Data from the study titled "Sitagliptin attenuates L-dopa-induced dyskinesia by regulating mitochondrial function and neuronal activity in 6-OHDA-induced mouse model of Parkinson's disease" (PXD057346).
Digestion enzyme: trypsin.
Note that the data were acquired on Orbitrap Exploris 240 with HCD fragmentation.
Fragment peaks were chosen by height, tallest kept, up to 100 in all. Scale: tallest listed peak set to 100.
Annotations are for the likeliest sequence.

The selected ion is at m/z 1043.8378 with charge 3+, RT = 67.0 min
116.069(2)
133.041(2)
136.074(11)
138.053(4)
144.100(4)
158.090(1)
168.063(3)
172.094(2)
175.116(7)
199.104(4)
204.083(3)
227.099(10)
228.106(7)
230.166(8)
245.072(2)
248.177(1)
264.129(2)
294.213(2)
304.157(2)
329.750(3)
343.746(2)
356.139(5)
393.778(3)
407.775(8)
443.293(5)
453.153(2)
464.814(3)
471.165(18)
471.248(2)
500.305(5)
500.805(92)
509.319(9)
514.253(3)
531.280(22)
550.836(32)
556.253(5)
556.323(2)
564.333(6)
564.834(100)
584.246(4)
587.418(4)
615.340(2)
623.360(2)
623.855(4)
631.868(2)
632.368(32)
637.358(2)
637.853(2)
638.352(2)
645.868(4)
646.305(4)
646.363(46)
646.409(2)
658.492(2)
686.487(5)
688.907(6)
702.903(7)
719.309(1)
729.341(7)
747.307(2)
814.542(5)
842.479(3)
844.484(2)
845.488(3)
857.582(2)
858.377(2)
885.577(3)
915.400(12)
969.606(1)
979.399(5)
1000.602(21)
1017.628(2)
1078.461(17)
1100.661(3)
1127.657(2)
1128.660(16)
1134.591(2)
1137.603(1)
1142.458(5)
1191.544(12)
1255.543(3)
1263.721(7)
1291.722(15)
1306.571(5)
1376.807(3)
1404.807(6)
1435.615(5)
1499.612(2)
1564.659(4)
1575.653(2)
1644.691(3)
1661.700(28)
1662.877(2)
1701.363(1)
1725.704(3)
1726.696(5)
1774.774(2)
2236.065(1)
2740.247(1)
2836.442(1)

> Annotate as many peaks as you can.
Imm-Y at 136.074 | y1-NH3 at 158.090 | y1 at 175.116 | int(PE-CO) at 199.104 | int(PE) at 227.099 | whole tag at 230.166 | int(ED) at 245.072 | b1++ at 294.213 | y2 at 304.157 | b2++ at 343.746 | int(PEE) at 356.139 | b3++ at 407.775 | b4++ at 443.293 | int(PEED) at 471.165 | b5++ at 500.805 | y4-NH3 at 514.253 | y4 at 531.280 | b6-NH3++ at 556.323 | b6++ at 564.834 | int(PEEDI) at 584.246 | b1 at 587.418 | b7-H2O++ at 637.358 | b7-NH3++ at 637.853 | b7-NH3++ 13C at 638.352 | y5 at 646.305 | b7++ at 646.363 | a2 at 658.492 | b2 at 686.487 | b8++ at 702.903 | y6-CH4SO at 729.341 | int(PEEDIY) at 747.307 | b3 at 814.542 | a4 at 857.582 | y7-CH4SO at 858.377 | b4 at 885.577 | y8-CH4SO at 915.400 | y8 at 979.399 | b5 at 1000.602 | y9-CH4SO at 1078.461 | a6 at 1100.661 | b6 at 1128.660 | y9 at 1142.458 | y10-CH4SO at 1191.544 | y10 at 1255.543 | a7 at 1263.721 | b7 at 1291.722 | y11-CH4SO at 1306.571 | a8 at 1376.807 | b8 at 1404.807 | y12-CH4SO at 1435.615 | y12 at 1499.612 | y13-CH4SO at 1564.659 | y14-CH4SO at 1661.700 | y14 at 1725.704 | y14 13C at 1726.696 | y15-CH4SO at 1774.774

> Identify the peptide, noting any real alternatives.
{"[TMT6plex]-K[TMT6plex]VQADQYIPEEDIYGEM[Oxidation]DNIER": "99%"}

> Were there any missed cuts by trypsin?
1 (after K1).